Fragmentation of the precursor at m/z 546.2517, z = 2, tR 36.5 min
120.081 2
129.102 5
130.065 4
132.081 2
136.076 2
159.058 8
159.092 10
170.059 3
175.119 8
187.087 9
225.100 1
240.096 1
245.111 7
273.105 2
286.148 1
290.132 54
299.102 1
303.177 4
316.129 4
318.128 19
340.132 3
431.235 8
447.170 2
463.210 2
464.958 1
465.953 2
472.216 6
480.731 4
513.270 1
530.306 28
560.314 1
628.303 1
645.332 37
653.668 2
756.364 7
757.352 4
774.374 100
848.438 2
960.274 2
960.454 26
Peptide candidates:
1. MWEDVQQR (confidence 0.99)
Mods: none; From protein: Ubiquinol-cytochrome c reductase complex assembly factor 1 (UQCC1, Q9NVA1); Organism: Homo sapiens
Explained peaks: 175.119 = y1, 303.177 = y2, 431.235 = y3, 530.306 = y4, 645.332 = y5, 774.374 = y6, 960.454 = y7, 480.731 = y7²⁺, 318.128 = b2, 447.170 = b3, 286.148 = y2-NH3, 628.303 = y5-NH3, 756.364 = y6-H2O, 757.352 = y6-NH3, 472.216 = y7-NH3²⁺, 290.132 = a2, 316.129 = int. WE, 159.092 = immonium W

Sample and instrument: Sample organism: Homo sapiens. Precursors were fragmented using HCD.